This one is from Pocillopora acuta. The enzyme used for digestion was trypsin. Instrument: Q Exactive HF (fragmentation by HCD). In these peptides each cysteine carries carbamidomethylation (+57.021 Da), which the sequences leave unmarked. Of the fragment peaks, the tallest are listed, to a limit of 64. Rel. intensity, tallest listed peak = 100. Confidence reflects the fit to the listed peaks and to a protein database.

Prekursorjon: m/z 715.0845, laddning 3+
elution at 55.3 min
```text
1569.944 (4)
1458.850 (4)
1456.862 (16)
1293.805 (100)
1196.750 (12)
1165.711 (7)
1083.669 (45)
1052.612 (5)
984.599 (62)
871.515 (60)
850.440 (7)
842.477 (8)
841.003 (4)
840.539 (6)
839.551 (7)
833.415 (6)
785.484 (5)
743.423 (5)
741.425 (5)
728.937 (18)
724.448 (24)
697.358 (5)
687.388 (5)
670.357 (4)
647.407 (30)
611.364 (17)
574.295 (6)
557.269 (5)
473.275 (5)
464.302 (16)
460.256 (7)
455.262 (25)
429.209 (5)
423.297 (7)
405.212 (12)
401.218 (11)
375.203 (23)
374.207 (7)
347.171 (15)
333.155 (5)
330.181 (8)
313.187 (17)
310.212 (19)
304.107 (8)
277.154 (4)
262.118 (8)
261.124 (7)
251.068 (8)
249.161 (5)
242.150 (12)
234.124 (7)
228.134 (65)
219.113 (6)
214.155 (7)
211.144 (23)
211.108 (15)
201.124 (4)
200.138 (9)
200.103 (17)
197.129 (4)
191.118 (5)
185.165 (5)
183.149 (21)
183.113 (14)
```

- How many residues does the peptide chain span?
  Length: 18 residues.

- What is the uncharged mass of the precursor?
  2142.232 Da; that is (m/z − 1.00728) times 3.

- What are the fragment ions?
  455.262 = y4 | 611.364 = y5 | 724.448 = y6 | 871.515 = y7 | 984.599 = y8 | 1083.669 = y9 | 1196.750 = y10 | 1293.805 = y11 | 647.407 = y11(2+) | 1456.862 = y12 | 728.937 = y12(2+) | 1569.944 = y13 | 785.484 = y13(2+) | 228.134 = b2 | 375.203 = b3 | 574.295 = b5 | 687.388 = b6 | 850.440 = b7 | 841.003 = y14-17(2+) | 211.108 = b2-17 | 429.209 = b4-17 | 557.269 = b5-17 | 670.357 = b6-17 | 833.415 = b7-17 | 200.138 = a2 | 183.149 = int(PI-28) | 191.118 = int(FA-28) | 200.103 = int(AQ) | 211.144 = int(PI) | 214.155 = int(QL-28) | 219.113 = int(FA) | 234.124 = int(NF-28) | 242.150 = int(QL) | 249.161 = int(LY-28) | 261.124 = int(YP) | 262.118 = int(NF) | 277.154 = int(LY) | 310.212 = int(PIV) | 313.187 = int(AQL) | 333.155 = int(NFA) | 347.171 = int(FAQ) | 374.207 = int(LYP) | 405.212 = int(QLY) | 423.297 = int(PIVI) | 460.256 = int(FAQL) | 473.275 = int(YPIV)

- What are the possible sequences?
  LNFAQLYPIVIFLRPPNK
Probability: 99%

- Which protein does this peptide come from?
  Tight junction protein ZO-1-like (pdam_00003908, A0A3M6U6A7, Pocillopora damicornis), residues 860 to 877; the same sequence is also encoded elsewhere (other genes: 1).